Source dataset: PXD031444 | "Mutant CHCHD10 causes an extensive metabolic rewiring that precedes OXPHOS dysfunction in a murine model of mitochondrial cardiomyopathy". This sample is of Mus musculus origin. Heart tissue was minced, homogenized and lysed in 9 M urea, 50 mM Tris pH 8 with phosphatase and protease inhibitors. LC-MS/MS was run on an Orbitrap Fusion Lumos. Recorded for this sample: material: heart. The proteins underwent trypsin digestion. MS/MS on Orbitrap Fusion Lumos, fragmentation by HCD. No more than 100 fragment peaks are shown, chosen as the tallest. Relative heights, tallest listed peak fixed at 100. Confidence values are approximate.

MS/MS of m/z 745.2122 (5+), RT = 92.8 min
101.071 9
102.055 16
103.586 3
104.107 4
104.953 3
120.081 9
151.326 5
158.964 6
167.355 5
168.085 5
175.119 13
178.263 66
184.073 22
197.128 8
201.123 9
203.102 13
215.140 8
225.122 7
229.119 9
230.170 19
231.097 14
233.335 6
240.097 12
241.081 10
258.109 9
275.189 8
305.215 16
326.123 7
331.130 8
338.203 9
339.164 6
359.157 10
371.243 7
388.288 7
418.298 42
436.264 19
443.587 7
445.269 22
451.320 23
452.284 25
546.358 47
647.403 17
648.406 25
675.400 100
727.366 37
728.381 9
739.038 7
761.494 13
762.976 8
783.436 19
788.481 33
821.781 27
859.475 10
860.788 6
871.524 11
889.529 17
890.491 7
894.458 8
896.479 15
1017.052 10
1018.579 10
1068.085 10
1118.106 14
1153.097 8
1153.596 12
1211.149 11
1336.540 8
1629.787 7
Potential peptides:
- (+304.21)-IQEITEQLDITTSEYEK(+304.21)EK(+304.21)LNER, probability 99%
Calculated monoisotopic mass: 3721.0243 Da
Backbone bonds with an ion: 13 of 22
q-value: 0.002
Precursor neutral mass: 3721.025 Da
Order not shown by the fragments: S13-E16, K17-E22
Peaks accounted for: {"b3": 675.400, "b2": 546.358, "b1": 418.298, "b4": 788.481, "y15+++": 821.781, "y14+++": 783.436, "a3": 647.403, "b5": 889.529, "intact tag": 305.215, "Imm-E": 102.055, "y13++": 1118.106, "y1": 175.119, "b5-H2O": 871.524, "b6": 1018.579, "TEQ internal": 359.157, "y16+++": 859.475, "y11++": 1017.052, "Imm-Q": 101.071, "y7++": 762.976}